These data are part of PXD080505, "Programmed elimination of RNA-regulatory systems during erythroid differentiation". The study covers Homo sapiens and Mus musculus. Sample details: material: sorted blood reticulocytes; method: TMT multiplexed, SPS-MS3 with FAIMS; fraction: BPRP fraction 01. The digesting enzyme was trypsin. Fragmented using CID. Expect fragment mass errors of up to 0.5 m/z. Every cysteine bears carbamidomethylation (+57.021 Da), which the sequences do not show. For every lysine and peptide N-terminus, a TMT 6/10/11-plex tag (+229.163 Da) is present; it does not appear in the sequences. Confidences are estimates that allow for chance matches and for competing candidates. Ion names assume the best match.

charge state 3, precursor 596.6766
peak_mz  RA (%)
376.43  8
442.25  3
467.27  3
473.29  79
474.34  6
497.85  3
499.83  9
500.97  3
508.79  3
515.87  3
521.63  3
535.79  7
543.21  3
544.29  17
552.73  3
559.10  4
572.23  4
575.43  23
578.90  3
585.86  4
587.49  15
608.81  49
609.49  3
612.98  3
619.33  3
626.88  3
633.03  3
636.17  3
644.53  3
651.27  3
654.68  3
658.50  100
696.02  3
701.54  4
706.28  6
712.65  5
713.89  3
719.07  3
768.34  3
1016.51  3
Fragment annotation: y2 = 473.29, y3 = 572.23, y4 = 701.54, b2 = 442.25, b4 = 644.53, b8 = 1016.51, b8++ = 508.79, b9++ = 544.29, b10++ = 608.81, b11++ = 658.50, b8-H2O++ = 499.83, y2 isotope = 474.34
Proposed sequence: LVDSDGSLAEVPK (0.99)
Modified residues: only the fixed ones; Theoretical neutral mass: 1787.0082 Da; Precursor mass error: -0.1 ppm; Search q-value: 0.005; Protein: Metalloreductase STEAP3 (Steap3, Q8CI59); Residues: 14-26; Species: Mus musculus; Precursor neutral mass: 1787.008 Da; Residues whose order the peaks leave open: L1-V2, D3-S4, D5-L8, P12-K13